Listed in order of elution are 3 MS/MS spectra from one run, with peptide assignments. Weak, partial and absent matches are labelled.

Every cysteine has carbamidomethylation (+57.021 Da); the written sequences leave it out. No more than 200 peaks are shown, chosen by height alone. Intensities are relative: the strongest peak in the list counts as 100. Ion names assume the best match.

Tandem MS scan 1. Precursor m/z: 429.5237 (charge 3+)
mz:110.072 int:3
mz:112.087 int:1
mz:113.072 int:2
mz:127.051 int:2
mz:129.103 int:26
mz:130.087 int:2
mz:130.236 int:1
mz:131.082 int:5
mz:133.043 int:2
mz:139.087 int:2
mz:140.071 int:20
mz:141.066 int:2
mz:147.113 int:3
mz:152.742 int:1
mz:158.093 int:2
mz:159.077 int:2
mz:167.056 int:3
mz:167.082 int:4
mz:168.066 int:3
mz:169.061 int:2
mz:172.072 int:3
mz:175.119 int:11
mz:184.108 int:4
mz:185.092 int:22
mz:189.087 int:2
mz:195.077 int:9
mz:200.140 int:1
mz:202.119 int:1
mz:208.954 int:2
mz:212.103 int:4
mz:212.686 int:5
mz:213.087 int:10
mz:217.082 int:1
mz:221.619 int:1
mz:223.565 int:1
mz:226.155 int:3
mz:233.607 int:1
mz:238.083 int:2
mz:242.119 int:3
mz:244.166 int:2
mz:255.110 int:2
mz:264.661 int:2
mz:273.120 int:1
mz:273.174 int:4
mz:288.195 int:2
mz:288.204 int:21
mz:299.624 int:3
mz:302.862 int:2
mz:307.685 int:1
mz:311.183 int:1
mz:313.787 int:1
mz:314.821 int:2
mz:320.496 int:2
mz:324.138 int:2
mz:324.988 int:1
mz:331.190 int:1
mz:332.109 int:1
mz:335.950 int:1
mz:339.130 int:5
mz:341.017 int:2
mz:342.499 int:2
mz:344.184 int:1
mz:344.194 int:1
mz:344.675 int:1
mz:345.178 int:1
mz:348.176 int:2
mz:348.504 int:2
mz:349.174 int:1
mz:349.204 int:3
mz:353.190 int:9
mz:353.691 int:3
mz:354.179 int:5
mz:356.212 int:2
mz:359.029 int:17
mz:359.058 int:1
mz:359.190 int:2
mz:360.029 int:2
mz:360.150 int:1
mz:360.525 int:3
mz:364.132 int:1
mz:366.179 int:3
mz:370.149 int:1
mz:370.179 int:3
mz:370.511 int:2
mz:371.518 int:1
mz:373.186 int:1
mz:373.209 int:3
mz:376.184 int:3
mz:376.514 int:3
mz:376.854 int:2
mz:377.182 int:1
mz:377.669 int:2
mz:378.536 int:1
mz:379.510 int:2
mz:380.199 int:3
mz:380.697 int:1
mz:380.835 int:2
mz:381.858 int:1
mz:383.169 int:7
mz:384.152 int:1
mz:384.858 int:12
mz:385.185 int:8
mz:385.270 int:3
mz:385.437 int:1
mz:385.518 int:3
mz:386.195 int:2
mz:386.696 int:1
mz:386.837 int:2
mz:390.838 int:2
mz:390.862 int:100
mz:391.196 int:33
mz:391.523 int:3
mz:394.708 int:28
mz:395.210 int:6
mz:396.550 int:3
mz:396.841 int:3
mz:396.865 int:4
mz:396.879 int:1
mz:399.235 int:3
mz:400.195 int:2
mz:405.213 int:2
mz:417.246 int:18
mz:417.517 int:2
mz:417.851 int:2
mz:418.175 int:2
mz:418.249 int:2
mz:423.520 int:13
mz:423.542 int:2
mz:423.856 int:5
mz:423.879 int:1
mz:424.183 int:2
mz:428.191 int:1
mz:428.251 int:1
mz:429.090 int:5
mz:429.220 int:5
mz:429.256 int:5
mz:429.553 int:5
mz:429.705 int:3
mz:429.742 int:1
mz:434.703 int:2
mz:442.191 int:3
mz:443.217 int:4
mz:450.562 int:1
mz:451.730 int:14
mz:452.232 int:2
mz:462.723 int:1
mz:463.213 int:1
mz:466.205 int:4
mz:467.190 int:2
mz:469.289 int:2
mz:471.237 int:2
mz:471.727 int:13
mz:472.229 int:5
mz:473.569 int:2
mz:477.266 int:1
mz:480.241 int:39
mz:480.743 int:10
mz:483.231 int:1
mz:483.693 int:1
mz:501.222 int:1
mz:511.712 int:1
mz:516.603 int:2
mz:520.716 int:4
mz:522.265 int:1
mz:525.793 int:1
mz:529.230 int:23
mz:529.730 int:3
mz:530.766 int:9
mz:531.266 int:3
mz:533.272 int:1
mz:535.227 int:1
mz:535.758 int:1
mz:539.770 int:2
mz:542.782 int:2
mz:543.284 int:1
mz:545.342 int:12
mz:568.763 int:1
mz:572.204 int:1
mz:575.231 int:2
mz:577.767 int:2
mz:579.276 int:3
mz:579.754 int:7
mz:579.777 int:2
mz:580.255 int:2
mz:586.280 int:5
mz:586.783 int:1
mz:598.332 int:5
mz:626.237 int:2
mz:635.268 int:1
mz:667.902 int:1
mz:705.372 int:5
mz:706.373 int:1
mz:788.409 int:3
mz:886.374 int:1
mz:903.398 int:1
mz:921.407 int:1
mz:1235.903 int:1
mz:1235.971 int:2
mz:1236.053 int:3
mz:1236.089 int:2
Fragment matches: 112.087: imm. R-NH3; 133.043: imm. C(cam); 158.093: y1-NH3; 175.119: y1; 202.119: a2; 212.103: b2-H2O; 213.087: b2-NH3; 255.110: TGN-H2O internal; 264.661: y4-NH3^2; 273.120: TGN internal; 273.174: y4^2; 288.204: y2; 344.184: y5-H2O^2; 344.675: y5-NH3^2; 353.190: y5^2; 353.691: y5^2 iso1; 383.169: b4-H2O; 384.152: b4-NH3; 386.837: y9^3; 394.708: y6-H3PO4^2; 395.210: y6-H3PO4^2 iso1; 396.865: parent-H3PO4^3; 399.235: y3-H2O; 417.246: y3; 418.175: CKE internal; 423.520: parent-H2O^3; 423.856: parent-H2O^3 iso1; 451.730: y7-H3PO4^2; 452.232: y7-H3PO4^2 iso1; 480.241: y8-H3PO4^2; 480.743: y8-H3PO4^2 iso1; 520.716: y8-NH3^2; 529.230: y8^2; 529.730: y8^2 iso1; 530.766: y9-H3PO4^2; 531.266: y9-H3PO4^2 iso1; 545.342: y4; 579.754: y9^2; 580.255: y9^2 iso1; 705.372: y5; 706.373: y5 iso1; 788.409: y6-H3PO4
Call: QTGNT[Phospho]CKELR, probability 99%
Precursor error: +0.5 ppm | Taxon: Homo sapiens

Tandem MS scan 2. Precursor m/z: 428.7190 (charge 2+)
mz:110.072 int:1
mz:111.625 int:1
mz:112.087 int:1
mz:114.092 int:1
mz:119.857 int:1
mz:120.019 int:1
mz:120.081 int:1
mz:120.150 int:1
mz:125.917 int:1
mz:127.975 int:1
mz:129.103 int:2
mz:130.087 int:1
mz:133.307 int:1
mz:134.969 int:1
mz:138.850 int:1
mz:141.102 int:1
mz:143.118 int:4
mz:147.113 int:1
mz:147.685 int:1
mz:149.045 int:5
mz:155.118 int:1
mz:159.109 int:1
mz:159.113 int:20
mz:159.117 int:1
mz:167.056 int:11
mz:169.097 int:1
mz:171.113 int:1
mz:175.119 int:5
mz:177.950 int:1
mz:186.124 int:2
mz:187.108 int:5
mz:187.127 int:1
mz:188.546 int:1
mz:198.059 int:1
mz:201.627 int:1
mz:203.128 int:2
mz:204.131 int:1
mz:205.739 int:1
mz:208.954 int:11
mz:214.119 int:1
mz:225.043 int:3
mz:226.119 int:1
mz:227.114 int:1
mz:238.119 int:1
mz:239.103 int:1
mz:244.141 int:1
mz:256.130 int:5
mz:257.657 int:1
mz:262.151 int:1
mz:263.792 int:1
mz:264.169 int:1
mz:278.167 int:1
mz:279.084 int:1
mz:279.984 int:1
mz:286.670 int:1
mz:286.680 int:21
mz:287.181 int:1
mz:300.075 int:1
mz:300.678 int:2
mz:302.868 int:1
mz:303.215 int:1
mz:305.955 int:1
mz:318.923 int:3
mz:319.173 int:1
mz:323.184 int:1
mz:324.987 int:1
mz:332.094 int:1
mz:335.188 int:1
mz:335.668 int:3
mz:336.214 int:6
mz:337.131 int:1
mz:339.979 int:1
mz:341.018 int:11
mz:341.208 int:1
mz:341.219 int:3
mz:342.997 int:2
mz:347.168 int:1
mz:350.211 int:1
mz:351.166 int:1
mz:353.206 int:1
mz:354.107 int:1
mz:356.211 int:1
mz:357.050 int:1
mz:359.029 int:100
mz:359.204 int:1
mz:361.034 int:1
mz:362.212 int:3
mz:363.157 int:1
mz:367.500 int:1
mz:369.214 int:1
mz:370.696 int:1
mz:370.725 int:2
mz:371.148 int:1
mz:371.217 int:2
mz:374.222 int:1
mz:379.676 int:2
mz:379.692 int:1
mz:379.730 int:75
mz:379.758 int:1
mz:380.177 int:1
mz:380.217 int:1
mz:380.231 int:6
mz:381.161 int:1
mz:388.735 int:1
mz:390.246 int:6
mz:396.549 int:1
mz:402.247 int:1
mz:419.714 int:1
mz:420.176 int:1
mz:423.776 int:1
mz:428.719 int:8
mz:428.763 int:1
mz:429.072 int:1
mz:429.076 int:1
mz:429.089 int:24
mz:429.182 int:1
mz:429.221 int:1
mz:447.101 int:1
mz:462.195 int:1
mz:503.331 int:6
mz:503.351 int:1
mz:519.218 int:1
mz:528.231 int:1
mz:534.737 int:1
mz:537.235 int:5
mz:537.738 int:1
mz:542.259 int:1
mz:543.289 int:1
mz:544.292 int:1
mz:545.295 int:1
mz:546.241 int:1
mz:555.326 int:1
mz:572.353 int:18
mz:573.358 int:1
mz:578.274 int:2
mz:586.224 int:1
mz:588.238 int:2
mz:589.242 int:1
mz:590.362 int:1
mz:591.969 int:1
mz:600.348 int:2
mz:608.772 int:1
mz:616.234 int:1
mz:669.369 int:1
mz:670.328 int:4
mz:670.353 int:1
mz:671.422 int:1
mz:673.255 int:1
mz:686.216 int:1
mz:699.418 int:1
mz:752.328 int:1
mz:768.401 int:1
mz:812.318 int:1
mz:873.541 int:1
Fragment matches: 112.087: imm. R-NH3; 159.113: a2; 169.097: b2-H2O; 175.119: y1; 187.108: b2; 256.130: b3-H3PO4; 286.680: y5-H3PO4^2; 287.181: y5-H3PO4^2 iso1; 303.215: y2; 335.668: y5^2; 336.214: y6-H3PO4^2; 354.107: b3; 369.214: b4-H3PO4; 379.730: parent-H3PO4^2; 390.246: y3; 419.714: parent-H2O^2; 428.719: parent^2; 503.331: y4; 572.353: y5-H3PO4; 573.358: y5-H3PO4 iso1; 670.328: y5; 671.422: y6-H3PO4
Call: SVS[Phospho]LSKR, probability 90%; alternatively SVS[Phospho]ISKR, probability 5%
Leucine and isoleucine cannot be told apart here.
Precursor error: +2.2 ppm

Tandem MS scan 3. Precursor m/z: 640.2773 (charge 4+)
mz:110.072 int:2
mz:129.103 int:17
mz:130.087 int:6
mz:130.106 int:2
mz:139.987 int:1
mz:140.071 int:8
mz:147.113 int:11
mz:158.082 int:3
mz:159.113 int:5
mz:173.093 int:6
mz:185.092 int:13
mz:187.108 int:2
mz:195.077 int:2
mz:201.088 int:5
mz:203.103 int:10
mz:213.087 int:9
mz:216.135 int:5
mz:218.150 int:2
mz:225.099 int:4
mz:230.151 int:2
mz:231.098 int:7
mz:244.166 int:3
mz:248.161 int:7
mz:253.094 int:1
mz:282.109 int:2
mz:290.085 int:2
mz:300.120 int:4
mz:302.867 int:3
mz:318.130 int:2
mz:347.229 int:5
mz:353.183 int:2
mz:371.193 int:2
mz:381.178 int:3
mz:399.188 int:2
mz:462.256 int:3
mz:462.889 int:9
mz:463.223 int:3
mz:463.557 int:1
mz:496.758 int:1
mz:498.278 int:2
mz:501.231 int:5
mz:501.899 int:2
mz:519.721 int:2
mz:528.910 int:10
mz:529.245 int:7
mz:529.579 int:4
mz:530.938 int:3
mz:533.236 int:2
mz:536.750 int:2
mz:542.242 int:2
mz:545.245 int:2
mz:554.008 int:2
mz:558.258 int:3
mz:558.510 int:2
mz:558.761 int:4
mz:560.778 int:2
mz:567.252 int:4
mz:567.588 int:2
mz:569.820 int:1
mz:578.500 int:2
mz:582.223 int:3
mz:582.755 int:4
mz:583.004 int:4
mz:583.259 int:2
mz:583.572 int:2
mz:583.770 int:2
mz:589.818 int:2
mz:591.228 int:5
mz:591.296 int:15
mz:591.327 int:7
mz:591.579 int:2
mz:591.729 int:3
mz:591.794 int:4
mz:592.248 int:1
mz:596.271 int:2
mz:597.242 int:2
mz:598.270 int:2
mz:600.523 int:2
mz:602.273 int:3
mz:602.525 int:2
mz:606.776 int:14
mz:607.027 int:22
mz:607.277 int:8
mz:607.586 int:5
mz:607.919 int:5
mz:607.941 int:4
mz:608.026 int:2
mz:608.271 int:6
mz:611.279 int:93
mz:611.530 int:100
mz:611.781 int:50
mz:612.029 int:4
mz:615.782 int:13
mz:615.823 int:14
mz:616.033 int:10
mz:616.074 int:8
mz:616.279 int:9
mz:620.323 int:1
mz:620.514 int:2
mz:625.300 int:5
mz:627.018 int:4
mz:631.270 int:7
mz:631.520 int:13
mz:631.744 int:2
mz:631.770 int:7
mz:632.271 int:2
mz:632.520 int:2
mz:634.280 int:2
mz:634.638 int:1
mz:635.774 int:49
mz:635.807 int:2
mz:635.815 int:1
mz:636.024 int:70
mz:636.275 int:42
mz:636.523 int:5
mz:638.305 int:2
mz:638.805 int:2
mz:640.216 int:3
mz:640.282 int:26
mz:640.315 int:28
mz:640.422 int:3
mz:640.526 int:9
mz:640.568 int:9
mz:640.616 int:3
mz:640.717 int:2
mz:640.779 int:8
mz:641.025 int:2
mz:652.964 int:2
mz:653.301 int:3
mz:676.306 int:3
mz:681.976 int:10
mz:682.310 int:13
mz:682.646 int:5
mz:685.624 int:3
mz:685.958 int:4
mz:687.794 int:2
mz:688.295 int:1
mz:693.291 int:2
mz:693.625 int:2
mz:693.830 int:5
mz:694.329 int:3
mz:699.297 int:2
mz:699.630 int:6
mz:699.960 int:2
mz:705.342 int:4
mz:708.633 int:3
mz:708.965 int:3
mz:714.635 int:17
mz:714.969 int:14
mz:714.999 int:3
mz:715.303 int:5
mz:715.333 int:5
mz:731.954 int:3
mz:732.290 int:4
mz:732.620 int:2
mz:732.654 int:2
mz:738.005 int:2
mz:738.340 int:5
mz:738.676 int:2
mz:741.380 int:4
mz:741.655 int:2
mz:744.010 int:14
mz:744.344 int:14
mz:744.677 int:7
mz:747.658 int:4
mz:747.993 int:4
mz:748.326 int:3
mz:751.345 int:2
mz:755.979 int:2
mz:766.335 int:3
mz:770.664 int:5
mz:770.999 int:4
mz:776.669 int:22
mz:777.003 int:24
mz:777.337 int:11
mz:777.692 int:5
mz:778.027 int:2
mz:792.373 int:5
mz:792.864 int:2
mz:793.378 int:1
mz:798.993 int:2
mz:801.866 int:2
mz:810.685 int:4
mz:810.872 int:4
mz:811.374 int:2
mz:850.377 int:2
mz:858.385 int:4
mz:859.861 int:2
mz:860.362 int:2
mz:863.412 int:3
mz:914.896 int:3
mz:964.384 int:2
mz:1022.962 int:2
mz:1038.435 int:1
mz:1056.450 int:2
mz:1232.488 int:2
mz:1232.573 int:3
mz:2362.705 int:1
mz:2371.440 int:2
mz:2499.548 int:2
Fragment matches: 110.072: imm. H; 129.103: y1-H2O; 130.087: y1-NH3; 130.106: y1-H2O iso1; 147.113: y1; 203.103: a2; 213.087: b2-H2O; 230.151: y2-H2O; 231.098: b2; 248.161: y2; 300.120: b3-H2O; 318.130: b3; 347.229: y3; 399.188: b4-H2O; 462.256: y4; 462.889: y12^3; 463.223: y12^3 iso1; 463.557: y12^3 iso2; 501.231: y13^3; 560.778: y10^2; 582.755: y20^4; 583.004: y20^4 iso1; 583.259: y20^4 iso2; 591.296: y5; 615.782: parent-H3PO4^4; 616.033: parent-H3PO4^4 iso1; 616.279: parent-H3PO4^4 iso2; 625.300: y11^2; 635.774: parent-H2O^4; 636.024: parent-NH3^4; 636.275: parent-NH3^4 iso1; 636.523: parent-NH3^4 iso2; 693.830: y12^2; 694.329: y12^2 iso1; 705.342: y6; 714.635: y18^3; 714.969: y18^3 iso1; 715.303: y18^3 iso2; 747.658: y19^3; 747.993: y19^3 iso1; 748.326: y19^3 iso2; 751.345: y13^2; 776.669: y20^3; 777.003: y20^3 iso1; 777.337: y20^3 iso2; 792.373: y7; 792.864: y14-H2O^2; 793.378: y7 iso1; 801.866: y14^2; 850.377: y15-H2O^2; 858.385: b8-H3PO4; 863.412: y8; 914.896: y16-H2O^2; 1232.573: y11-NH3
Call: ETSVS[Phospho]KEDTDHEEKASNEDVTK, probability 80%; alternatively ETSVSKEDT[Phospho]DHEEKASNEDVTK, probability 10%; alternatively ETS[Phospho]VSKEDTDHEEKASNEDVTK, probability 5%
The site of the modification is ambiguous.
Taxon: Homo sapiens

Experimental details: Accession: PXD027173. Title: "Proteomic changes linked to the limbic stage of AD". The sample was taken from Homo sapiens. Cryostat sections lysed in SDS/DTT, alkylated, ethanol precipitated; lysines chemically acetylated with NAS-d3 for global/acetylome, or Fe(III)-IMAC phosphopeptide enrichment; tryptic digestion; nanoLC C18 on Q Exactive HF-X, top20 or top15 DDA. The sample: material: brain tissue, entorhinal cortex; clinical group: Alzheimer's disease (Braak stage III-IV); extract: Fe(III)-IMAC phosphopeptide enrichment. Digestion protease: trypsin. Ion dissociation was performed by HCD.